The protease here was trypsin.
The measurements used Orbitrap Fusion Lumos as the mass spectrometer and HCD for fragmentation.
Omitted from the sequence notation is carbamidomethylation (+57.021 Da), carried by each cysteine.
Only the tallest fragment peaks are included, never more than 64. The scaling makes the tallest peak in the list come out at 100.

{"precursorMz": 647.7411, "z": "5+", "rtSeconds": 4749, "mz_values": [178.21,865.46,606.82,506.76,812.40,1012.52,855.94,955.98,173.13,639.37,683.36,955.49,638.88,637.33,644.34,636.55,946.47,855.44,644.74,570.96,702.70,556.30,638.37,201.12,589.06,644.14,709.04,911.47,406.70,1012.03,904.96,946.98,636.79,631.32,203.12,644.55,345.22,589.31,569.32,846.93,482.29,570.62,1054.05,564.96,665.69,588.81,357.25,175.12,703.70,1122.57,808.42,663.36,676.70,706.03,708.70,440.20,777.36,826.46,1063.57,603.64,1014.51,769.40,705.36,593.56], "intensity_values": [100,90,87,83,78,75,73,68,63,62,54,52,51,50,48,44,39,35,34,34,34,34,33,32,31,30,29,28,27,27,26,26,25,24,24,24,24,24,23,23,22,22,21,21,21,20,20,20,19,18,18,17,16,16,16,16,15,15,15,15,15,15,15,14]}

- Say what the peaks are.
  175.12 = y1+; 345.22 = y3+; 482.29 = y4+; 569.32 = y5+; 683.36 = y6+; 812.40 = y7+; 406.70 = y7++; 911.47 = y8+; 1012.52 = y9+; 506.76 = y9++; 556.30 = y10++; 606.82 = y11++; 663.36 = y12++; 705.36 = y19+++; 865.46 = b7+; 904.96 = b15++; 603.64 = b15+++; 955.49 = b16++; 1012.03 = b17++; 708.70 = b18+++; 946.47 = b16-H2O++; 946.98 = b16-NH3++; 1054.05 = b18-NH3++; 644.14 = precursor-H2O^5; 644.34 = precursor-NH3^5; 173.13 = TV-CO internal; 201.12 = TV internal; 709.04 = b18+++ isotope; 955.98 = b16++ isotope

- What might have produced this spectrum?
  YRVFALDQKMRPSTDTITVTVENSHGLR
Chance of being right: 99%
Next best: none in contention

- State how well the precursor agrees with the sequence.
  m/z (calc) = 647.7396; error = +2.3 ppm.

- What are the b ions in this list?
  b7, b15, b16, b17 and b18.